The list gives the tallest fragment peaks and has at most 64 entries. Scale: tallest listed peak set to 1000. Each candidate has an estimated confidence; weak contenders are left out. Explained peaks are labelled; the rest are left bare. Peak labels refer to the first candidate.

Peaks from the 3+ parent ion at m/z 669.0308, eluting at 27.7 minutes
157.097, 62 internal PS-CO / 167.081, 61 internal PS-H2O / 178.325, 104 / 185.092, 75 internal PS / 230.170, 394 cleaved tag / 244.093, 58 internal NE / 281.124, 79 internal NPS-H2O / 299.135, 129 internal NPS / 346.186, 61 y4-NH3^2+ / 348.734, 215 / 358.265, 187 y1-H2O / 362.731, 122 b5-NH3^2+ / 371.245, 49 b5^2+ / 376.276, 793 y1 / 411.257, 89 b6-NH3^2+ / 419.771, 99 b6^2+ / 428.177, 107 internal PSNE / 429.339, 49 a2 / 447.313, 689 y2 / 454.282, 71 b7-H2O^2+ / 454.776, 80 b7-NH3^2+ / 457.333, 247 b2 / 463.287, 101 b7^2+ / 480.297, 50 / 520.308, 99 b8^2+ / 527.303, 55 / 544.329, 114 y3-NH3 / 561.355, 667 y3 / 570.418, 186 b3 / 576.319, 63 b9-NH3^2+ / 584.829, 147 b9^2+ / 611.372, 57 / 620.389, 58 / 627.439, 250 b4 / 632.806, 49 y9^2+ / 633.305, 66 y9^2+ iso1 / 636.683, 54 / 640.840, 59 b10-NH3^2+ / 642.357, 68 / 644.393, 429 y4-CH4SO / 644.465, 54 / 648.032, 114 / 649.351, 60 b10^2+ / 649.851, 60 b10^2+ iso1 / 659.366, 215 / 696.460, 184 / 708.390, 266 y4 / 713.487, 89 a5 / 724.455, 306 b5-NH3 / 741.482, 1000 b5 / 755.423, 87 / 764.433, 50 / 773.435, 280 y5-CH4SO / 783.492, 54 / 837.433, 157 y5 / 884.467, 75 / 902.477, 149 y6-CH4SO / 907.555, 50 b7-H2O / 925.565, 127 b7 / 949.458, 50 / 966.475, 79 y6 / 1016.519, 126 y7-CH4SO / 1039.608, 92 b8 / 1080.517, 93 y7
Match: K[+229.1629]VLGNPSNEEM[+15.9949]NAK[+229.1629]
Confidence: 0.55
Other candidates: [+229.1629]-KVLGNPSNEEM[+15.9949]NAK[+229.1629] - 0.45
Taxon: Mus musculus | Measured neutral mass: 2004.071 Da

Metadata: The sample comes from Mus musculus. The digest was prepared with trypsin. For these measurements the instrument was Orbitrap Fusion Lumos.